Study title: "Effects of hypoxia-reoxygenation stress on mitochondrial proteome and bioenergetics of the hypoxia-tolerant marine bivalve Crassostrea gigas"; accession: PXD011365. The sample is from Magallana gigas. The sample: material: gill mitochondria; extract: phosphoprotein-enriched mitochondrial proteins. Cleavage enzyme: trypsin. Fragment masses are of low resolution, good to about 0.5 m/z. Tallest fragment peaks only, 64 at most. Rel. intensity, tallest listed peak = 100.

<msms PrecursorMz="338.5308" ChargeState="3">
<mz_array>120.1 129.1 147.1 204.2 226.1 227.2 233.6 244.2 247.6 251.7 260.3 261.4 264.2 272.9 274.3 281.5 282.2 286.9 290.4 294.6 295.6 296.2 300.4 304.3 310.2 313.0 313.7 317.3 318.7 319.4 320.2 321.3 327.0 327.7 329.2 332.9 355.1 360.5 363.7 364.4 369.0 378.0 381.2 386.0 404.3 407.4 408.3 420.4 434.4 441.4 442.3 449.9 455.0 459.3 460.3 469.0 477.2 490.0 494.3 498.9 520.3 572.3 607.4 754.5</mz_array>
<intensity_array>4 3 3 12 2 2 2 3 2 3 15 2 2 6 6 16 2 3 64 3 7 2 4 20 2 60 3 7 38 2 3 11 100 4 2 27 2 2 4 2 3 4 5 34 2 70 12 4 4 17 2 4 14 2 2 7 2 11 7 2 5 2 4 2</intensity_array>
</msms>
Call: DQHLLFLK, probability 99%
Mods: none | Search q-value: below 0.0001 | Order not fixed by the main ion series: none
Assignments:
mz,ion
120.1,imm F
129.1,y1-H2O
147.1,y1
204.2,y3 2+
226.1,b2-H2O
227.2,b2-NH3
244.2,b2
260.3,y2
304.3,b5 2+
317.3,y5 2+
332.9,prec-H2O 3+
381.2,b3
386.0,y6 2+
407.4,y3
408.3,y3 isotope
434.4,b7 2+
449.9,y7 2+
494.3,b4
520.3,y4
607.4,b5
754.5,b6